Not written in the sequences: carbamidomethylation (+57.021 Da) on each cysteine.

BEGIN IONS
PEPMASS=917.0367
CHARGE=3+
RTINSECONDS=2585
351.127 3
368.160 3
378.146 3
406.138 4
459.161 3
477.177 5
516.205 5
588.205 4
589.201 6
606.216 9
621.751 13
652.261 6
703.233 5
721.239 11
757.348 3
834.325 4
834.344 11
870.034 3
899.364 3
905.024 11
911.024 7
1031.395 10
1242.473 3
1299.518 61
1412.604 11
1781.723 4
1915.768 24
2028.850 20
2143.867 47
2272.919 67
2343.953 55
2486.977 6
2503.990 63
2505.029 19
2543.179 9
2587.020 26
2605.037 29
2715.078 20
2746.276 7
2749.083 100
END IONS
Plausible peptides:
1. GSTCAEDIDECVIGPNPCEHGGSCK [90%]
Chemical formula: C107H169N33O44S4; Mass error: -0.0 ppm; Explained intensity: 84%; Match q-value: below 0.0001; Measured neutral mass: 2748.088 Da
Ion assignments:
ion	m/z
a4	378.146
b4	406.138
b5-H2O	459.161
b5	477.177
y9 2+	516.205
b6-H2O	588.205
b6	606.216
y11 2+	621.751
b7-H2O	703.233
b7	721.239
b8	834.325
precursor-H2O 3+	911.024
y9	1031.395
y12	1299.518
y13	1412.604
y17	1915.768
y18	2028.850
y19	2143.867
y20	2272.919
y21	2343.953
y22-NH3	2486.977
y22	2503.990
y23-H2O	2587.020
y23	2605.037
precursor	2749.083

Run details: Protein digestion was performed with trypsin. Mass spectrometer: timsTOF Pro.